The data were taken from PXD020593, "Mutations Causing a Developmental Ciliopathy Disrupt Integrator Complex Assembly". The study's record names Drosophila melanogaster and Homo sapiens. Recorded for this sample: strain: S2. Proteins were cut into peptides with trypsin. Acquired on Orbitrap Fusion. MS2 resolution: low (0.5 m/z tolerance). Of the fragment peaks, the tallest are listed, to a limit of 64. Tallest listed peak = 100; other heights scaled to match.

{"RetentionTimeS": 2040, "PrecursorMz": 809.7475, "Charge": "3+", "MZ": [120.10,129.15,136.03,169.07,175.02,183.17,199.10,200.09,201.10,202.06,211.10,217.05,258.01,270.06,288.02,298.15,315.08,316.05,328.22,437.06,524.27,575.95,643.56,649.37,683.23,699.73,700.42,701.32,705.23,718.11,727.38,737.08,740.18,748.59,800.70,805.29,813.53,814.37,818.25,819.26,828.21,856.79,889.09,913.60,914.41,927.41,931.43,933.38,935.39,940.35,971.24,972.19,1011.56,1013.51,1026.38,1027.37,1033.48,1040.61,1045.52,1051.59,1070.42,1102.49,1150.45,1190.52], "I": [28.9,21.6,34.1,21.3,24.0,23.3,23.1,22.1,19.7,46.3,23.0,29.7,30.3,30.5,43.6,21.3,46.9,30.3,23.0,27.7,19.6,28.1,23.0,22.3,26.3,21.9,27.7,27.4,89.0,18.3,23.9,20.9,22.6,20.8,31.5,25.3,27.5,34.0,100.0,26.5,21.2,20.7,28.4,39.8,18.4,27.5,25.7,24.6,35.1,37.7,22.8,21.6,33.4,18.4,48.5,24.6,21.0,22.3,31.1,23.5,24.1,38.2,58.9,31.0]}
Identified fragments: 175.02 -> y1 +R, 705.23 -> y6, 818.25 -> y7 +I, 931.43 -> y8 +I, 1045.52 -> y9 +N, 1102.49 -> y10 +G, 1070.42 -> y20++, 217.05 -> b2 +TD, 288.02 -> b3 +A, 805.29 -> b16++, 199.10 -> b2-H2O, 270.06 -> b3-H2O, 1013.51 -> a10, 120.10 -> Imm-F, 819.26 -> y7 isotope
Likeliest peptide: TDAAALLHTFGNLGNIINASEER
Match confidence: high
Modifications: none
Theoretical neutral mass: 2426.2190 Da
Precursor error: +0.7 ppm
Bonds covered: 8 of 22
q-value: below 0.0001
Protein match: DNA excision repair protein ERCC-1 (Ercc1, Q7KMG7)
Residues: 211-233
Species: Drosophila melanogaster
Observed mass: 2426.221 Da
Order not shown by the fragments: T1-D2, A4-L13, N18-E22